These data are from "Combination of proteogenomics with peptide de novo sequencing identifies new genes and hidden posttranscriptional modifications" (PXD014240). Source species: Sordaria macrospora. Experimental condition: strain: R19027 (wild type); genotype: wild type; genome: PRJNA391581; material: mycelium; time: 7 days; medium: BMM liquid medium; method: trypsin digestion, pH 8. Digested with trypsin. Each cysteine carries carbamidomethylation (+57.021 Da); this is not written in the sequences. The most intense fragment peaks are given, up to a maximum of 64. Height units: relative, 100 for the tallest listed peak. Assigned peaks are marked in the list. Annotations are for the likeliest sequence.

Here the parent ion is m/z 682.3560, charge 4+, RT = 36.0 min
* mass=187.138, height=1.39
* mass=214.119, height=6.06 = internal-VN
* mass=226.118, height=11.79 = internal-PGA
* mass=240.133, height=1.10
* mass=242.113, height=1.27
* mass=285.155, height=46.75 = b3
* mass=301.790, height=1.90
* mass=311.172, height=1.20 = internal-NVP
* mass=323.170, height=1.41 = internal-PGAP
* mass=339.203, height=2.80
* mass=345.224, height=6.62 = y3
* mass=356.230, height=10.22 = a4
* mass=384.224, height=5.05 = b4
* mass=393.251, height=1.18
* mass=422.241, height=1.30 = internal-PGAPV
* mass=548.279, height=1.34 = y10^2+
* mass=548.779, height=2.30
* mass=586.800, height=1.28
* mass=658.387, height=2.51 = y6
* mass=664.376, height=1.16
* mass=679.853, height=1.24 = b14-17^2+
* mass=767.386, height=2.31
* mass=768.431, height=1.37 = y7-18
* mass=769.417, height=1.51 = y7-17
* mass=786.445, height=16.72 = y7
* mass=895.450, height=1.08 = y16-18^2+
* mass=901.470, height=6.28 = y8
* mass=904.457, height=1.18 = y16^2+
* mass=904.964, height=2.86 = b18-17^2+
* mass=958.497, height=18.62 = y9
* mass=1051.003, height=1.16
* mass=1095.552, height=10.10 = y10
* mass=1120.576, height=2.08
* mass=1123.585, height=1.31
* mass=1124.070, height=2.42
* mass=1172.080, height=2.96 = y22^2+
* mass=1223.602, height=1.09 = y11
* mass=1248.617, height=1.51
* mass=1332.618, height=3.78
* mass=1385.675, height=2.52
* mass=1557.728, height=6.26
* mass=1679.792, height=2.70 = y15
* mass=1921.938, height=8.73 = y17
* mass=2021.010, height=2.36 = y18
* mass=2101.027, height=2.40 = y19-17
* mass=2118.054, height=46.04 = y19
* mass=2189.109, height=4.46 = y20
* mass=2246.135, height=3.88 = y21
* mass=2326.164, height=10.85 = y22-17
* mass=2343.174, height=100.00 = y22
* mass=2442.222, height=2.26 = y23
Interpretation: AVNVPGAPVNKEQAQQHGN(+0.98)QALEGLR, 99%
Calculated monoisotopic mass: 2725.3896 Da | Matched intensity: 90% | Bonds covered: 16 of 25 | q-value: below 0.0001 | Neutral mass: 2725.395 Da